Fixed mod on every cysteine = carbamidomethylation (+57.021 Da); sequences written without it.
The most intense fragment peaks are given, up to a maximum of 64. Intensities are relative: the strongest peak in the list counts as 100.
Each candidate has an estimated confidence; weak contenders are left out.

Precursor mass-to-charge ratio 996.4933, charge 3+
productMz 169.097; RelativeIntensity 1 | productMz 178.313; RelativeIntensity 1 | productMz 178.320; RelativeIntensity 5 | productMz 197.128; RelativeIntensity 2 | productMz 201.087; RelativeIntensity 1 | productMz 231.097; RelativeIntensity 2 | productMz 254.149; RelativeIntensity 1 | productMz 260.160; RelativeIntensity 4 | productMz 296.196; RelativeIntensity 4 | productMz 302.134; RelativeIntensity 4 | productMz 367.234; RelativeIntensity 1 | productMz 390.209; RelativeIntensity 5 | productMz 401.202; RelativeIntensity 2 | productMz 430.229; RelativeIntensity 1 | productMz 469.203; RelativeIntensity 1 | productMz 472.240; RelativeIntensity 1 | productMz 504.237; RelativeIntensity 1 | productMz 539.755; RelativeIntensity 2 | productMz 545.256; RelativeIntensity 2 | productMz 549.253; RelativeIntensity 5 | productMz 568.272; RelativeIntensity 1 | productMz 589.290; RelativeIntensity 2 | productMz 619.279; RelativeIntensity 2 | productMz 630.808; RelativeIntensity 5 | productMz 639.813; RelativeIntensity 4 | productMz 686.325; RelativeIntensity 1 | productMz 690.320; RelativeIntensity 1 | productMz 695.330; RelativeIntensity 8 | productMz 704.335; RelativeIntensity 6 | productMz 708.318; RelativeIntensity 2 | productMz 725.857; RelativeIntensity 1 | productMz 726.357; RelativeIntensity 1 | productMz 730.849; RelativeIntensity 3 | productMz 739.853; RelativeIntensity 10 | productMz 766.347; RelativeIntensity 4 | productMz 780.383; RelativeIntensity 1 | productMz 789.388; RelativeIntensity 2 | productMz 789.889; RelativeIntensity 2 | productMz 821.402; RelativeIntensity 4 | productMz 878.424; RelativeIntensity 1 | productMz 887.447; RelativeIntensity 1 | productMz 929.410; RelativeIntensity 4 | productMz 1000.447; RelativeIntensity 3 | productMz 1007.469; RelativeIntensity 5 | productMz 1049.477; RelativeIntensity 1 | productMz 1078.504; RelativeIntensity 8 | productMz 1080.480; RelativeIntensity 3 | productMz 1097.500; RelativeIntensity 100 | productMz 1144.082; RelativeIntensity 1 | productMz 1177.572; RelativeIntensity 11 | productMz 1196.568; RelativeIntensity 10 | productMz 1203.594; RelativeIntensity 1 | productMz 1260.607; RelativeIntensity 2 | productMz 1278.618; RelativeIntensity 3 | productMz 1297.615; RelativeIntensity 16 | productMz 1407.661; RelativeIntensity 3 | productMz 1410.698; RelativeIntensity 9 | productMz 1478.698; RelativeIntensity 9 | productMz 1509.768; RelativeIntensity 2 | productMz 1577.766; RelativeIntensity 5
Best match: KTAEDYLGEAVTEAVITVPAYFNDSQR, 0.99
Monoisotopic mass: 2986.4560 Da
Mass error: +0.7 ppm
Share of listed intensity explained: 91%
Order taken from the database: K1-E4, N23-D24, S25-R27
Peaks accounted for:
productMz 169.097; RelativeIntensity 1; assignment int PA | productMz 178.313; RelativeIntensity 1; assignment n/a | productMz 178.320; RelativeIntensity 5; assignment n/a | productMz 197.128; RelativeIntensity 2; assignment int VP | productMz 201.087; RelativeIntensity 1; assignment int AE | productMz 231.097; RelativeIntensity 2; assignment int TE | productMz 254.149; RelativeIntensity 1; assignment n/a | productMz 260.160; RelativeIntensity 4; assignment n/a | productMz 296.196; RelativeIntensity 4; assignment n/a | productMz 302.134; RelativeIntensity 4; assignment int TAE | productMz 367.234; RelativeIntensity 1; assignment n/a | productMz 390.209; RelativeIntensity 5; assignment y3 | productMz 401.202; RelativeIntensity 2; assignment int EAVT | productMz 430.229; RelativeIntensity 1; assignment b4 | productMz 469.203; RelativeIntensity 1; assignment n/a | productMz 472.240; RelativeIntensity 1; assignment n/a | productMz 504.237; RelativeIntensity 1; assignment b9 2+ | productMz 539.755; RelativeIntensity 2; assignment b10 2+ | productMz 545.256; RelativeIntensity 2; assignment b5 | productMz 549.253; RelativeIntensity 5; assignment y9 2+ | productMz 568.272; RelativeIntensity 1; assignment n/a | productMz 589.290; RelativeIntensity 2; assignment b11 2+ | productMz 619.279; RelativeIntensity 2; assignment y5 | productMz 630.808; RelativeIntensity 5; assignment b12-H2O 2+ | productMz 639.813; RelativeIntensity 4; assignment b12 2+ | productMz 686.325; RelativeIntensity 1; assignment n/a | productMz 690.320; RelativeIntensity 1; assignment n/a | productMz 695.330; RelativeIntensity 8; assignment b13-H2O 2+ | productMz 704.335; RelativeIntensity 6; assignment b13 2+ | productMz 708.318; RelativeIntensity 2; assignment b6 | productMz 725.857; RelativeIntensity 1; assignment n/a | productMz 726.357; RelativeIntensity 1; assignment n/a | productMz 730.849; RelativeIntensity 3; assignment b14-H2O 2+ | productMz 739.853; RelativeIntensity 10; assignment b14 2+ | productMz 766.347; RelativeIntensity 4; assignment y6 | productMz 780.383; RelativeIntensity 1; assignment b15-H2O 2+ | productMz 789.388; RelativeIntensity 2; assignment b15 2+ | productMz 789.889; RelativeIntensity 2; assignment b15 2+ 13C | productMz 821.402; RelativeIntensity 4; assignment b7 | productMz 878.424; RelativeIntensity 1; assignment b8 | productMz 887.447; RelativeIntensity 1; assignment b17-H2O 2+ | productMz 929.410; RelativeIntensity 4; assignment y7 | productMz 1000.447; RelativeIntensity 3; assignment y8 | productMz 1007.469; RelativeIntensity 5; assignment b9 | productMz 1049.477; RelativeIntensity 1; assignment n/a | productMz 1078.504; RelativeIntensity 8; assignment b10 | productMz 1080.480; RelativeIntensity 3; assignment y9-NH3 | productMz 1097.500; RelativeIntensity 100; assignment y9 | productMz 1144.082; RelativeIntensity 1; assignment n/a | productMz 1177.572; RelativeIntensity 11; assignment b11 | productMz 1196.568; RelativeIntensity 10; assignment y10 | productMz 1203.594; RelativeIntensity 1; assignment n/a | productMz 1260.607; RelativeIntensity 2; assignment b12-H2O | productMz 1278.618; RelativeIntensity 3; assignment b12 | productMz 1297.615; RelativeIntensity 16; assignment y11 | productMz 1407.661; RelativeIntensity 3; assignment b13 | productMz 1410.698; RelativeIntensity 9; assignment y12 | productMz 1478.698; RelativeIntensity 9; assignment b14 | productMz 1509.768; RelativeIntensity 2; assignment y13 | productMz 1577.766; RelativeIntensity 5; assignment b15

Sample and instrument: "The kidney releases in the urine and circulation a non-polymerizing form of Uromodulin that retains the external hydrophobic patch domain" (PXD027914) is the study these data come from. Experimental condition: organism: Homo sapiens; method: Orbitrap Fusion Lumos, trypsin digest, EThcD. Enzyme used for proteolysis: trypsin. The peptide ions were fragmented by HCD.